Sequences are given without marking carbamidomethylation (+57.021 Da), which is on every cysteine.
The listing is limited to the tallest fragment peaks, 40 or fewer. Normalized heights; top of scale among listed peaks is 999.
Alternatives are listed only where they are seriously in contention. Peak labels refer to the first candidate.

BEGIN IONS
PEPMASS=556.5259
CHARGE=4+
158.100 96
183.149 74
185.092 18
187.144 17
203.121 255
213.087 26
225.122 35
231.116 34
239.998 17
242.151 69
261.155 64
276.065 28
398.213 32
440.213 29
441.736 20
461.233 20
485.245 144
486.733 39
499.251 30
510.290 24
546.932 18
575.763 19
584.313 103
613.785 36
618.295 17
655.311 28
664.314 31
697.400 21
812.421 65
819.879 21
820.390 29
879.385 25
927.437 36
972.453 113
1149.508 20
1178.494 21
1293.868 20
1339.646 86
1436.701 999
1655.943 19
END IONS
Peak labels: 261.155 -> y3, 398.213 -> y4, 485.245 -> y5, 584.313 -> y6, 697.400 -> y7, 812.421 -> y8, 972.453 -> y9, 486.733 -> y9^2, 664.314 -> y13^2, 819.879 -> y16^2, 546.932 -> y16^3, 618.295 -> y18^3, 242.151 -> b2, 820.390 -> b15^2, 655.311 -> y13-H2O^2, 225.122 -> b2-NH3, 440.213 -> b8-NH3^2
Top hit: LQETLSSHNGAICDLVSHGGK, 99%
Mods: only the fixed ones | Monoisotopic mass: 2222.0750 Da | Protein match: WD repeat-containing protein 54 beta-propeller domain-containing protein (NEMVEDRAFT_v1g166198, A7S438) | Residues the ladder does not order: L1-Q2, T4-L5, S6-H8, N9-I12, G19-K21

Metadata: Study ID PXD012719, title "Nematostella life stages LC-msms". The sample derives from Nematostella vectensis. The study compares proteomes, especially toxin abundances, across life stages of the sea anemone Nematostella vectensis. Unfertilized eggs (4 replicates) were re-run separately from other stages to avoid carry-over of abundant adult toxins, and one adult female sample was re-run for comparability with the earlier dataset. Proteins were proteolysed with trypsin. Run on Q Exactive. Fragments with a clear isotope pattern were recalculated as singly charged ions.